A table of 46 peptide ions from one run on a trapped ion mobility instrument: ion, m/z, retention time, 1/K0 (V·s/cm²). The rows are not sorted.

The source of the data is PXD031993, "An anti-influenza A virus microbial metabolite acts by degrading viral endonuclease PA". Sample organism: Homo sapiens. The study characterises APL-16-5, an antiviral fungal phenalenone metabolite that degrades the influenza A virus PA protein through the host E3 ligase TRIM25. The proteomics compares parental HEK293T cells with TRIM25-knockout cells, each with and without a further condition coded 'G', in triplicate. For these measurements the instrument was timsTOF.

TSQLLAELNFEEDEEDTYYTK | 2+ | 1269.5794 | 70.4 min | 1.343
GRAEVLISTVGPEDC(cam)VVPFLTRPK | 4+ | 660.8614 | 66.0 min | 0.955
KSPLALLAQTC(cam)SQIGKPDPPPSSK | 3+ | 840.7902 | 49.5 min | 1.001
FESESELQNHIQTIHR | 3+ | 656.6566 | 28.9 min | 0.906
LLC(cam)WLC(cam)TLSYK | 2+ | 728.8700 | 74.8 min | 1.029
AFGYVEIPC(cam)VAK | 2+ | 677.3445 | 57.8 min | 0.987
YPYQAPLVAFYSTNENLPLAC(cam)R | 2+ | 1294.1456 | 79.6 min | 1.337
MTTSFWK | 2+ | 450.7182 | 37.5 min | 0.785
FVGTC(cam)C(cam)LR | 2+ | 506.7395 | 22.4 min | 0.836
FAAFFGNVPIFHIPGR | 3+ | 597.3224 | 81.9 min | 0.804
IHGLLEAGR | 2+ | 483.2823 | 19.9 min | 0.835
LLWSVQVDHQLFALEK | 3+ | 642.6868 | 75.0 min | 0.850
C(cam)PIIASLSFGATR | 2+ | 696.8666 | 61.1 min | 0.989
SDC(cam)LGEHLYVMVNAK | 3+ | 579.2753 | 48.2 min | 0.852
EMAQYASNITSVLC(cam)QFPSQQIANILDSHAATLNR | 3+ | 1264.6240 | 87.3 min | 1.175
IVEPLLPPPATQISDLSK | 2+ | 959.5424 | 70.8 min | 1.188
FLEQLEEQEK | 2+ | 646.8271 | 36.9 min | 0.942
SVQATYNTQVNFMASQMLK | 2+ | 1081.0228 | 65.0 min | 1.218
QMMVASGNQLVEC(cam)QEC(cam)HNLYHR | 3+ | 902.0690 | 35.2 min | 1.066
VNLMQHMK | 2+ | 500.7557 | 17.4 min | 0.876
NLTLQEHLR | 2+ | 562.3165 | 23.2 min | 0.913
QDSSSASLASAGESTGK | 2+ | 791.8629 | 11.9 min | 1.032
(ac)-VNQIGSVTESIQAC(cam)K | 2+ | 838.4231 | 50.2 min | 1.148
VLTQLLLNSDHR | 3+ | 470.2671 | 43.7 min | 0.802
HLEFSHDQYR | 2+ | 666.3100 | 12.5 min | 0.998
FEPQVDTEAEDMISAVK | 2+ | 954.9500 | 63.1 min | 1.159
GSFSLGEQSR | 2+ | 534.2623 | 22.2 min | 0.890
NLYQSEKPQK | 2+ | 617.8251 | 7.6 min | 0.948
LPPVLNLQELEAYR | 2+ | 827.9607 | 77.6 min | 1.066
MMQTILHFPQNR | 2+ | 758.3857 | 46.0 min | 1.064
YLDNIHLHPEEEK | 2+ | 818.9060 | 25.3 min | 1.092
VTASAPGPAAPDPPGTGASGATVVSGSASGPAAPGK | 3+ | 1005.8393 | 36.8 min | 1.215
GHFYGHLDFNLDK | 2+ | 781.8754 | 39.9 min | 1.062
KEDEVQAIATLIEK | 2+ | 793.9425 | 60.1 min | 1.066
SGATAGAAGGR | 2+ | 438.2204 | 5.2 min | 0.780
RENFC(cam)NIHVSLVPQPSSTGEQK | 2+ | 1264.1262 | 39.7 min | 1.298
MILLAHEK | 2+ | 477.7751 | 22.3 min | 0.877
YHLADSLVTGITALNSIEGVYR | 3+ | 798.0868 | 81.4 min | 0.951
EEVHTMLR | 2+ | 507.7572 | 13.4 min | 0.861
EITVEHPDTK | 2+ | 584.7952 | 10.6 min | 0.920
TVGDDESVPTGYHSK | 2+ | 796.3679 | 13.9 min | 1.023
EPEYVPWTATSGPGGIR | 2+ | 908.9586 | 54.7 min | 1.112
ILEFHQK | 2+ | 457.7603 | 16.2 min | 0.840
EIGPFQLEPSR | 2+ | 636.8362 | 51.5 min | 0.937
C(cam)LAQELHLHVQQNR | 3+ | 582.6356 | 28.7 min | 0.835
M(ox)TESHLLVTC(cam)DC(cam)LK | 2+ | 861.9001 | 31.4 min | 1.114